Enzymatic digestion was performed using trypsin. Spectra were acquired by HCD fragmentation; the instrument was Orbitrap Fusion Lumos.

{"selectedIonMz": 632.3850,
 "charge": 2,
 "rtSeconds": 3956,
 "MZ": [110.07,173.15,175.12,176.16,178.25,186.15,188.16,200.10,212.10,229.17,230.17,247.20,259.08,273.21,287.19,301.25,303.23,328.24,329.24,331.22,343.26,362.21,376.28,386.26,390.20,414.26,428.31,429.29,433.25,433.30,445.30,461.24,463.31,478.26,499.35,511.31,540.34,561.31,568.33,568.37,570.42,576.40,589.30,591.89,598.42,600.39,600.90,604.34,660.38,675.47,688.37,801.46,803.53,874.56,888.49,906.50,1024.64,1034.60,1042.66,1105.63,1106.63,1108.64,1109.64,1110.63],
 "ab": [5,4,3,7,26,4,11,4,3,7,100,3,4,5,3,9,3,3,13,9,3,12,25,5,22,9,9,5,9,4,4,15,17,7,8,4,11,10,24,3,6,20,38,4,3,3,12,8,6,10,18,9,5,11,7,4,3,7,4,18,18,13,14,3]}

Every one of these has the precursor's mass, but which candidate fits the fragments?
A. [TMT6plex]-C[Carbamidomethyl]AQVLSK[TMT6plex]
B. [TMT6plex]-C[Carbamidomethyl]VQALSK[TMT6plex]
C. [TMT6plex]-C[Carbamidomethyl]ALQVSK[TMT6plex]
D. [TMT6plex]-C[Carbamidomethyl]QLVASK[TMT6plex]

A ([TMT6plex]-C[Carbamidomethyl]AQVLSK[TMT6plex]). The number of matched b and y ions is 12 for A, 8 for B, 8 for C and 6 for D.

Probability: 0.99
Assigned peaks: 230.17 intact tag | 589.30 b3 | 376.28 y1 | 390.20 b1 | 576.40 y3 | 688.37 b4 | 463.31 y2 | 461.24 b2 | 362.21 a1 | 874.56 y6 | 561.31 a3 | 675.47 y4 | 433.25 a2 | 801.46 b5 | 888.49 b6 | 660.38 a4 | 803.53 y5 | 445.30 y2-H2O